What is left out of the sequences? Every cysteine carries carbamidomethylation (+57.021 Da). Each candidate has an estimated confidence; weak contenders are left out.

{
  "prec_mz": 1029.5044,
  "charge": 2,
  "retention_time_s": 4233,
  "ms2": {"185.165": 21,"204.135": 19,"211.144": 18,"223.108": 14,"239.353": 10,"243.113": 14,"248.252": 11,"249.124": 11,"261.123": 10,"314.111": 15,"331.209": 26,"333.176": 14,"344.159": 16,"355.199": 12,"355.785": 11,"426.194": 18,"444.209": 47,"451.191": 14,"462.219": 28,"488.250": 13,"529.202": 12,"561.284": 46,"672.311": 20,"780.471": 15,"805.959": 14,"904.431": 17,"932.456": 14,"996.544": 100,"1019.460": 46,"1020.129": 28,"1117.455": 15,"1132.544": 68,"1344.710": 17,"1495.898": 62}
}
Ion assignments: 204.135: y2, 333.176: y3, 462.219: y4, 561.284: y5, 904.431: y8, 1019.460: y9, 1132.544: y10, 1344.710: y12, 444.209: y4-18, 672.311: y6-17
Best match: ASYSGFTLVLDSQQVEEGK
Assignment confidence: very likely
Error: -0.5 ppm
Intensity explained: 39%
Cleavages seen: 8 of 18
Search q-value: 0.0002
Neutral mass: 2056.994 Da
Stretches of unproven order: A1-T7, L8-V9, S12-Q14, G18-K19

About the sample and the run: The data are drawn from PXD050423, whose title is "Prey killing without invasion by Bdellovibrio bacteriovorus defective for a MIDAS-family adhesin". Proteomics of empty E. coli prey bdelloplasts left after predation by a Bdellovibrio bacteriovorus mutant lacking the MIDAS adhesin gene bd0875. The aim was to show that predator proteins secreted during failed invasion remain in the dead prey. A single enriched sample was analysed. The digestion used trypsin. Instrument used: Q Exactive. Fragmentation used: HCD.